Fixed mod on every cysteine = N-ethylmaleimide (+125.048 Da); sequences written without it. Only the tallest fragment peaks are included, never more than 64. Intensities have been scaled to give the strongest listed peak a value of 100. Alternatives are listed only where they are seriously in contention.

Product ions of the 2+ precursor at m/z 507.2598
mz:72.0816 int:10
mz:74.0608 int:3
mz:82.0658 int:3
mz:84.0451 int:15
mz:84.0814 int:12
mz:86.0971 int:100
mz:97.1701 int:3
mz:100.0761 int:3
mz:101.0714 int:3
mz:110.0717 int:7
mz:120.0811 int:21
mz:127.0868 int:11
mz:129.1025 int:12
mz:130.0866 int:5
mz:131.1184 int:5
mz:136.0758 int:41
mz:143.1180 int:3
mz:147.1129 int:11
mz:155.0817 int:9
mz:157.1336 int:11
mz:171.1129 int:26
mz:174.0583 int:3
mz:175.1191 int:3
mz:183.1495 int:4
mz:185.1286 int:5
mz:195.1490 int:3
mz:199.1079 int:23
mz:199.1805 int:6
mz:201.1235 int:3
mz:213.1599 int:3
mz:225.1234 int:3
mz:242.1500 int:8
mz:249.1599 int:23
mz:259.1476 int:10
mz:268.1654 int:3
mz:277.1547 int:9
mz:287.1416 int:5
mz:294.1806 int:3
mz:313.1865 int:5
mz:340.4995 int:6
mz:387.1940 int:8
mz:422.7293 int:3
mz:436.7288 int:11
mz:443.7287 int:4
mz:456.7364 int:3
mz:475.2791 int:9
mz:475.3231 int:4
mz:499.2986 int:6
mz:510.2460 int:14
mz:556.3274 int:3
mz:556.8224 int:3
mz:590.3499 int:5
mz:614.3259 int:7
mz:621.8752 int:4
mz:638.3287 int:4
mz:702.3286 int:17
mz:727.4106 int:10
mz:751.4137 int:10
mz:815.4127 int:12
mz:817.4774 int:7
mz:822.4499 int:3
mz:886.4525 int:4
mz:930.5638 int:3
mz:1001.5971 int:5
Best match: [+26.0157]-TALNM[+15.9949]FFK [favoured]
Peak annotations:
74.0608,imm. T
84.0814,imm. K-NH3
86.0971,imm. L/I
100.0761,a(1)
120.0811,imm. F
129.1025,y(1)-H2O
130.0866,y(1)-NH3
147.1129,y(1)
171.1129,a(2)
199.1079,b(2)
277.1547,y(2)-NH3
294.1806,y(2)
443.7287,y(7)(2+)
638.3287,y(5)-CH4SO
702.3286,y(5)
751.4137,y(6)-CH4SO
815.4127,y(6)
822.4499,y(7)-CH4SO
886.4525,y(7)

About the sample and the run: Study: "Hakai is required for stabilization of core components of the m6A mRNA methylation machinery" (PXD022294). The sample was prepared from Drosophila melanogaster. Sample conditions: strain: S2R+; material: cells; genotype: control knockdown (lacZ dsRNA). Proteins were digested with trypsin. Mass spectrometer: Q Exactive Plus. Fragmentation method: HCD.